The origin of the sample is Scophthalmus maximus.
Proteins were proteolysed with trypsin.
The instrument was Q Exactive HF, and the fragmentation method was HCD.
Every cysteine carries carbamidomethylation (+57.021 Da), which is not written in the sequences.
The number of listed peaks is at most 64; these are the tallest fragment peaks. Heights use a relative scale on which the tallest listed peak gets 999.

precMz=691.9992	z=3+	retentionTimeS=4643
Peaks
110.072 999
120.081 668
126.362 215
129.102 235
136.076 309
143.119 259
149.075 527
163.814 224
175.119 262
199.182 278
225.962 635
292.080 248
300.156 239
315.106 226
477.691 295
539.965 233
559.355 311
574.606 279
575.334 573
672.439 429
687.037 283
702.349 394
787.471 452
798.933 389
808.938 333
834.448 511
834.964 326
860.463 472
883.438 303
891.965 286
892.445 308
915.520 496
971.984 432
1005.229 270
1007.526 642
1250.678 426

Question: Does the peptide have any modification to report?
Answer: Nope.

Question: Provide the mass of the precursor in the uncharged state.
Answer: The expression (m/z − 1.00728) × 3 evaluates to 2072.976 Da.

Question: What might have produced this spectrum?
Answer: MCDAPIHEIFDGIGLMVR (99%)

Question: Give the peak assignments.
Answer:
y1 175.119
y5 575.334
y8 860.463
y9 1007.526
y14^2+ 798.933
y15^2+ 834.448
y16^2+ 891.965
y17^2+ 971.984
b2 292.080
b8^2+ 477.691
y16-17^2+ 883.438
imm. H 110.072
imm. F 120.081